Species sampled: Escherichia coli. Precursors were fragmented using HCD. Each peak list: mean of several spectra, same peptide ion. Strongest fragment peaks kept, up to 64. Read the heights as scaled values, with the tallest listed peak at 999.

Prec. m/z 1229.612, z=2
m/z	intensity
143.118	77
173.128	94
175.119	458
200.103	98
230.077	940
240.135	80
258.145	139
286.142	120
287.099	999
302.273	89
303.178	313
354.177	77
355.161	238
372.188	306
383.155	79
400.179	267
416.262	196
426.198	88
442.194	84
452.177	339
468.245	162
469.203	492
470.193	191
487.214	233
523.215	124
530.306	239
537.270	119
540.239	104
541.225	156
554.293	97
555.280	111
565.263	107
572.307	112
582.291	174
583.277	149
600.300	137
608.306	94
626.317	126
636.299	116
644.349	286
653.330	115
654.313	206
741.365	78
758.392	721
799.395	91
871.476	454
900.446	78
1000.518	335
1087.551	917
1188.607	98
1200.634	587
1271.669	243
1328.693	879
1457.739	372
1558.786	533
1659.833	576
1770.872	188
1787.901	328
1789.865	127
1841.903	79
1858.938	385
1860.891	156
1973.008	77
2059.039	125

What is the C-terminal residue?
Arginine, symbol R.

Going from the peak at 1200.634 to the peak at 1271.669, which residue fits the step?
A residue mass of 71.037, that of alanine (A), matches the observed gap of 71.035.

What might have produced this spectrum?
NDGISLAQTTEGALSEINNNLQR
Assignment confidence: 99%

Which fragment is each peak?
175.12 (y1+), 200.10 (internal AQ), 230.08 (b2+), 240.14 (internal GIS-H2O), 258.15 (internal GIS), 286.14 (internal DGI), 287.10 (b3+), 303.18 (y2+), 372.19 (a4+), 383.16 (b4-NH3+), 400.18 (b4+), 416.26 (y3+), 469.20 (b5-H2O+), 470.19 (b5-NH3+), 487.21 (b5+), 530.31 (y4+), 572.31 (a6+), 582.29 (b6-H2O+), 583.28 (b6-NH3+), 600.30 (b6+), 644.35 (y5+), 653.33 (b7-H2O+), 654.31 (b7-NH3+), 741.37 (y6-NH3+), 758.39 (y6+), 799.40 (b8+), 871.48 (y7+), 900.45 (b9+), 1000.52 (y8+), 1087.55 (y9+), 1200.63 (y10+), 1271.67 (y11+), 1328.69 (y12+), 1457.74 (y13+), 1558.79 (y14+), 1659.83 (y15+), 1770.87 (y16-NH3+), 1787.90 (y16+), 1841.90 (y17-NH3+), 1858.94 (y17+), 2059.04 (y19+)

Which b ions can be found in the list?
b2, b3, b4, b5, b6, b8 and b9.

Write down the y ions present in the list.
y1, y2, y3, y4, y5, y6, y7, y8, y9, y10, y11, y12, y13, y14, y15, y16, y17 and y19.

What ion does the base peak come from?
m/z 287.099 is labelled b3+, which refers to the first 3 residues (NDG), charge 1+.

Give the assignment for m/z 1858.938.
m/z 1858.938: y17+, the last 17 residues (AQTTEGALSEINNNLQR), charge 1+.